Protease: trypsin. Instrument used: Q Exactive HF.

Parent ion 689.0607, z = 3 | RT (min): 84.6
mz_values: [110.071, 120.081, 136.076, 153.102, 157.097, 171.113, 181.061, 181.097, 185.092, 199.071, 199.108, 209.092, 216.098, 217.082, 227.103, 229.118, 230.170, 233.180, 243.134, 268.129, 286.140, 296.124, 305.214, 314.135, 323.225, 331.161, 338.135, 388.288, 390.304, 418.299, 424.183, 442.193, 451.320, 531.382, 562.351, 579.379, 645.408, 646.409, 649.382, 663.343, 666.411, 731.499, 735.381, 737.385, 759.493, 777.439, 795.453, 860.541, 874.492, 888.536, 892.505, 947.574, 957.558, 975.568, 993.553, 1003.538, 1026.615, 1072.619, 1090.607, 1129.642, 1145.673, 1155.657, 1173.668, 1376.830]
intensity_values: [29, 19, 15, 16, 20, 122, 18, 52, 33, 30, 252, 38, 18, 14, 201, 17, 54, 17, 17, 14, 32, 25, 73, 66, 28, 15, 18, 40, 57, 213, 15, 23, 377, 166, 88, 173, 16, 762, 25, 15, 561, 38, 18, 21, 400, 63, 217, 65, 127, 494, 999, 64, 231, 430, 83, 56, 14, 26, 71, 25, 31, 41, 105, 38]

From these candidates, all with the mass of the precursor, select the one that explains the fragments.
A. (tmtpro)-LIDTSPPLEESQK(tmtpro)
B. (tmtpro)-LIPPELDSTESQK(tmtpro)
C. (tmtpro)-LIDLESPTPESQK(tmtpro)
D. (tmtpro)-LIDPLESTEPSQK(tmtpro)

C

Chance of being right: 0.99
Peak annotations: 451.320 y1, 579.379 y2, 666.411 y3, 795.453 y4, 892.505 y5, 993.553 y6, 1090.607 y7, 418.299 b1, 531.382 b2, 646.409 b3, 759.493 b4, 888.536 b5, 975.568 b6, 1072.619 b7, 1173.668 b8, 562.351 y2-NH3, 649.382 y3-NH3, 777.439 y4-H2O, 874.492 y5-H2O, 957.558 b6-H2O, 1155.657 b8-H2O, 390.304 a1, 731.499 a4, 860.541 a5, 947.574 a6, 1145.673 a8, 157.097 internal-SP-CO, 171.113 internal-PT-CO, 181.097 internal-PT-H2O, 185.092 internal-SP, 199.071 internal-ES-H2O, 199.108 internal-PT, 209.092 internal-PE-H2O, 216.098 internal-SQ, 217.082 internal-ES, 227.103 internal-PE, 229.118 internal-ID, 243.134 internal-LE, 268.129 internal-SPT-H2O, 286.140 internal-SPT, 296.124 internal-ESP-H2O, 314.135 internal-ESP, 442.193 internal-PESQ, 305.214 intact tag